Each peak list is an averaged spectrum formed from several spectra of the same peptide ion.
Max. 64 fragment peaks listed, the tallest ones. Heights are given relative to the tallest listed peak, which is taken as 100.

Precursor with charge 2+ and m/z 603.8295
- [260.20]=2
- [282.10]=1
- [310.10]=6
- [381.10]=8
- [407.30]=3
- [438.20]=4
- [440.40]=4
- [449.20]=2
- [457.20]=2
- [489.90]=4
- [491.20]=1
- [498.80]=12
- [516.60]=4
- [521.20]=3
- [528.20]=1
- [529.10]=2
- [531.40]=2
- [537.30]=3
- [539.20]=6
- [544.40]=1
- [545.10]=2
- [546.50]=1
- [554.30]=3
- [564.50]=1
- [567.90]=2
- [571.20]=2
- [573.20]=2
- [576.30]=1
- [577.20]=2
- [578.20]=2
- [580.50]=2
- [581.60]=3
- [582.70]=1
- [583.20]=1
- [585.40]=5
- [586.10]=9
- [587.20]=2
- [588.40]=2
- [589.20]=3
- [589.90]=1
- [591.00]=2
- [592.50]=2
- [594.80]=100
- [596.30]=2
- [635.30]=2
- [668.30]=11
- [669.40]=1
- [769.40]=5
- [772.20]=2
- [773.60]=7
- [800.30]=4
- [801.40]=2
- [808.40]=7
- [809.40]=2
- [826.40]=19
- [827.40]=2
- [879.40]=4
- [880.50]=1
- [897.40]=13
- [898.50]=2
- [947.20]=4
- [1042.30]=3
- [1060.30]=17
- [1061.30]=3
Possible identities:
* Q(pyro)VVAGTNFFIK - high
Modified residues: cyclisation to pyroglutamate on Q1
Theoretical neutral mass: 1205.6445 Da
Explained intensity: 71%
Bond coverage: 8 of 10
Protein match: Cystatin-B (Cstb, P01041)
Residues: 46-56
Organism: Rattus norvegicus
Peak labels: y3 = 407.30, y4 = 554.30, y5 = 668.30, y6 = 769.40, y7 = 826.40, y8 = 897.40, y8(2+) = 449.20, y9(2+) = 498.80, b3 = 310.10, b4 = 381.10, b5 = 438.20, b6 = 539.20, b8 = 800.30, b10 = 1060.30, y4-NH3 = 537.30, y7-H2O = 808.40, y8-H2O = 879.40, b6-H2O = 521.20, parent-H2O(2+) = 594.80, y5 13C = 669.40, b8 13C = 801.40, y7 13C = 827.40, y8-H2O 13C = 880.50, y8 13C = 898.50, b10 13C = 1061.30

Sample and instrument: Source organism: Rattus norvegicus. The data were collected using CID fragmentation. Low-resolution MS/MS; allow 0.5 m/z on fragment masses.